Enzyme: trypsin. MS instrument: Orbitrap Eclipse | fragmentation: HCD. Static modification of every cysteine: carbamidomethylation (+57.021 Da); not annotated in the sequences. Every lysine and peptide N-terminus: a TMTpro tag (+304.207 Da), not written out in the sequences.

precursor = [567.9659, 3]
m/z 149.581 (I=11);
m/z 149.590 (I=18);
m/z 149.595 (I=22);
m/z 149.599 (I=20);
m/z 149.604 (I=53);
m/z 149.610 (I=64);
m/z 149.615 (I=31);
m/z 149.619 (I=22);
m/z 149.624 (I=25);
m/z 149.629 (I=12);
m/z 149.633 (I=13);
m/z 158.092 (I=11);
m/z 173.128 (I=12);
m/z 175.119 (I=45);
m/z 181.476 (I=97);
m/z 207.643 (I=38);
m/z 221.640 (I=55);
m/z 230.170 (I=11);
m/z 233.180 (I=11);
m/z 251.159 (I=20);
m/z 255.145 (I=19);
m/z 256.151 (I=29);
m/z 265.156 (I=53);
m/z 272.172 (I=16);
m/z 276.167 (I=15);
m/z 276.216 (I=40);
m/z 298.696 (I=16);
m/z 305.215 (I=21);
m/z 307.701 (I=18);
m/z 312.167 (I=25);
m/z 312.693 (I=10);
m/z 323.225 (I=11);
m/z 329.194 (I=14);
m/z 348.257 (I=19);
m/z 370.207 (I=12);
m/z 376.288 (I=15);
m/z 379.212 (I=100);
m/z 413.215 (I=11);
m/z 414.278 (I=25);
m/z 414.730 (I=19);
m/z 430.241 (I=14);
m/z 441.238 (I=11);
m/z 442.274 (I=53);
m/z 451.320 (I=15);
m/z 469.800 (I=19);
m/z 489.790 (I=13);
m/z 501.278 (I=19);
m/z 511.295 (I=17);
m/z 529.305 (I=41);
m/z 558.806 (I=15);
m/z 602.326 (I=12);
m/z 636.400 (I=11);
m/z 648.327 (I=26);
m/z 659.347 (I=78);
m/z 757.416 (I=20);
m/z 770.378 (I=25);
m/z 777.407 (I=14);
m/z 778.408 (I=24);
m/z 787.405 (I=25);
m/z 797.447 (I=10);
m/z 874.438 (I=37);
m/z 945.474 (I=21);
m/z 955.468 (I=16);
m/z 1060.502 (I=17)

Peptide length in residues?
Residue count: 14.

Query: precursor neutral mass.
First m/z − 1.00728, then × 3: 1700.876 Da.

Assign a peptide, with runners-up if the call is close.
HSLDASQGTATGPR - 99%

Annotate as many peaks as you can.
158.09 → y1-NH3
175.12 → y1
221.64 → b1²⁺
255.15 → y2-NH3
256.15 → b2-H2O²⁺
265.16 → b2²⁺
272.17 → y2
305.22 → intact tag
312.17 → y3-NH3
312.69 → b3-H2O²⁺
329.19 → y3
370.21 → b4-H2O²⁺
379.21 → b4²⁺
413.22 → y4-NH3
414.28 → a1
414.73 → b5²⁺
430.24 → y4
442.27 → b1
501.28 → y5
511.30 → b2-H2O
529.31 → b2
602.33 → y6
659.35 → y7
757.42 → b4
770.38 → y8-NH3
787.41 → y8
874.44 → y9
945.47 → y10
1060.50 → y11

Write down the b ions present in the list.
b1, b2, b4 and b5.

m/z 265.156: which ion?
m/z 265.156 is b2²⁺: the first 2 residues (HS), charge 2+.

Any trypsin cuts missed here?
Count: 0.